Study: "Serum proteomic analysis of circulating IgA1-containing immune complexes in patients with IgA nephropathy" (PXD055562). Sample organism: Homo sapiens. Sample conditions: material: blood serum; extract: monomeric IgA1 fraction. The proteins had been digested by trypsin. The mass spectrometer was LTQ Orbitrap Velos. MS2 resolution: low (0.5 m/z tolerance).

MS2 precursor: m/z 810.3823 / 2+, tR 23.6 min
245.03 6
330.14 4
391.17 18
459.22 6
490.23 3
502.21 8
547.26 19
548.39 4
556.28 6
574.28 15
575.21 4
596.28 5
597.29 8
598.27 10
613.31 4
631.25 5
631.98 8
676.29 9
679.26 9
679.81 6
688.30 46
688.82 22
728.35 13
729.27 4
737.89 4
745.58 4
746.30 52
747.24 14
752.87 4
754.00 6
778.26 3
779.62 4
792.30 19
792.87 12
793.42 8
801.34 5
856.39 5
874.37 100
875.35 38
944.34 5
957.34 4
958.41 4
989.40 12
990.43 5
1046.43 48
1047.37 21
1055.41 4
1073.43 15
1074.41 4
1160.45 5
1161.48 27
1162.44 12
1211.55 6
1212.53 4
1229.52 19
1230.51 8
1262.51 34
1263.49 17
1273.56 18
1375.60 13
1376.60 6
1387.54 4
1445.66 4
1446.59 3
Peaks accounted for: {"391.17": "y3", "490.23": "y4", "547.26": "y5", "676.29": "y6", "874.37": "y8", "989.40": "y9", "1046.43": "y10", "1161.48": "y11", "1262.51": "y12", "631.98": "y12(2+)", "1375.60": "y13", "688.30": "y13(2+)", "754.00": "y14(2+)", "245.03": "b2", "459.22": "b4", "574.28": "b5", "631.25": "b6", "746.30": "b7", "944.34": "b9", "1073.43": "b10", "1229.52": "b12", "1445.66": "b14", "856.39": "y8-H2O", "679.26": "y13-H2O(2+)", "556.28": "b5-H2O", "613.31": "b6-H2O", "728.35": "b7-H2O", "1055.41": "b10-H2O", "1211.55": "b12-H2O", "330.14": "a3", "801.34": "precursor-H2O(2+)", "548.39": "y5+i", "575.21": "b5+i", "729.27": "b7-H2O+i", "747.24": "b7+i", "875.35": "y8+i", "990.43": "y9+i", "1047.37": "y10+i", "1074.41": "b10+i", "1162.44": "y11+i", "1230.51": "b12+i", "1263.49": "y12+i", "1376.60": "y13+i", "1446.59": "b14+i"}
First choice: IMLTDGDPTEGVTDR
Conf.: 99%
Other possibilities: nothing close
Mods: none
Monoisotopic mass: 1618.7509 Da
Mass error: -0.5 ppm
Backbone bonds with an ion: 12 of 14
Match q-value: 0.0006
Protein: Inter-alpha-trypsin inhibitor heavy chain H1 (ITIH1, P19827)
Organism: Homo sapiens
Neutral mass: 1618.750 Da
Specificity: one end was not made by the enzyme
Stretches of unproven order: P8-T9, T13-D14